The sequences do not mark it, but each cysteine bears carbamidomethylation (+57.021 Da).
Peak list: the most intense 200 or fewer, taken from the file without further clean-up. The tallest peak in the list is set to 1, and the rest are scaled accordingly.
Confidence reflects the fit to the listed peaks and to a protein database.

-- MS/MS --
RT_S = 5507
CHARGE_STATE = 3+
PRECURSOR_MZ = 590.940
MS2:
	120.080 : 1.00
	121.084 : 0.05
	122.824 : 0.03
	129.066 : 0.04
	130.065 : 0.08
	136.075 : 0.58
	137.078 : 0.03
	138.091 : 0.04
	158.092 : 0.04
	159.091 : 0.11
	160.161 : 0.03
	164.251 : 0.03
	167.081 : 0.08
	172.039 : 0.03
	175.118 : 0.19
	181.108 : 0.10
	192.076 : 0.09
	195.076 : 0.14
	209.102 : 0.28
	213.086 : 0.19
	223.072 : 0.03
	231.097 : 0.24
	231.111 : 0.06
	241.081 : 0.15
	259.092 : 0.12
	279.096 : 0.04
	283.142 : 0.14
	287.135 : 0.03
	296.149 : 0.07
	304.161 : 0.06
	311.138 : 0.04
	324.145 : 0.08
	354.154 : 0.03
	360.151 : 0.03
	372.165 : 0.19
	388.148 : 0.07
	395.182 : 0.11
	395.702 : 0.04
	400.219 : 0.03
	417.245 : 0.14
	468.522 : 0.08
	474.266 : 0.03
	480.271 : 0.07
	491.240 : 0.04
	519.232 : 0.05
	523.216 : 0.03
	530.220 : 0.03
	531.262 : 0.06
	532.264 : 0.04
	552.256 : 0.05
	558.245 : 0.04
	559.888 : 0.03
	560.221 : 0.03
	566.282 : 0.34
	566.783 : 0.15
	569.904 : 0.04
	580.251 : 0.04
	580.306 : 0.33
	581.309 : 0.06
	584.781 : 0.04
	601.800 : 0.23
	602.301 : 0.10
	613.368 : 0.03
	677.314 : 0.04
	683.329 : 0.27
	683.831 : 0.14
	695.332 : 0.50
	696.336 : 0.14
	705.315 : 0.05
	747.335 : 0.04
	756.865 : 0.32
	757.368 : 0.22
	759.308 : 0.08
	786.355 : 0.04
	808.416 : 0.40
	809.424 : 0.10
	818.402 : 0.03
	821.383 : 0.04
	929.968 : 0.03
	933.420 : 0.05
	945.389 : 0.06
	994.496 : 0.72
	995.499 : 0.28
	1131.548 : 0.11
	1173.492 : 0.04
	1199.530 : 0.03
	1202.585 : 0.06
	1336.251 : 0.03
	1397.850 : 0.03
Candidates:
- EEFYAHWIDYIER - near certain, 99%
Mods: none; Explained intensity: 82%; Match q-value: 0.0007; Residues whose order the peaks leave open: none
Assignments: imm(F) = 120.080, imm(F) M+1 = 121.084, imm(Y) = 136.075, imm(Y) M+1 = 137.078, y1-NH3 = 158.092, imm(W) = 159.091, y1 = 175.118, int(AH-CO) = 181.108, int(AH) = 209.102, a2 = 231.097, b2-H2O = 241.081, b2 = 259.092, int(DY) = 279.096, int(FY-CO) = 283.142, y2-NH3 = 287.135, int(HW-CO) = 296.149, y2 = 304.161, int(FY) = 311.138, int(HW) = 324.145, int(YAH) = 372.165, b3-H2O = 388.148, int(AHW) = 395.182, y3-NH3 = 400.219, y3 = 417.245, int(FYAH) = 519.232, int(HWID) = 552.256, int(YAHW) = 558.245, y8²⁺ = 566.282, y8²⁺ M+1 = 566.783, y4 = 580.306, y4 M+1 = 581.309, y9²⁺ = 601.800, y9²⁺ M+1 = 602.301, y10²⁺ = 683.329, y10²⁺ M+1 = 683.831, y5 = 695.332, y5 M+1 = 696.336, y11²⁺ = 756.865, y11²⁺ M+1 = 757.368, b6-H2O = 759.308, y6 = 808.416, y6 M+1 = 809.424, y12²⁺ = 821.383, b7-H2O = 945.389, y7 = 994.496, y7 M+1 = 995.499, y8 = 1131.548, b9-H2O = 1173.492, y9 = 1202.585

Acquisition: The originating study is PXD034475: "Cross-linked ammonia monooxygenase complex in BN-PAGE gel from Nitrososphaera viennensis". The sample derives from Nitrososphaera viennensis EN76. Conditions of this sample: strain: EN76; material: membrane protein complex (ammonia monooxygenase band); treatment: DSSO cross-linking; medium: freshwater medium with ammonium chloride and pyruvate, continuous culture; extract: DDM membrane extract, BN-PAGE band 7. Protein cleavage by trypsin. Fragmentation: HCD; instrument: Q Exactive HF.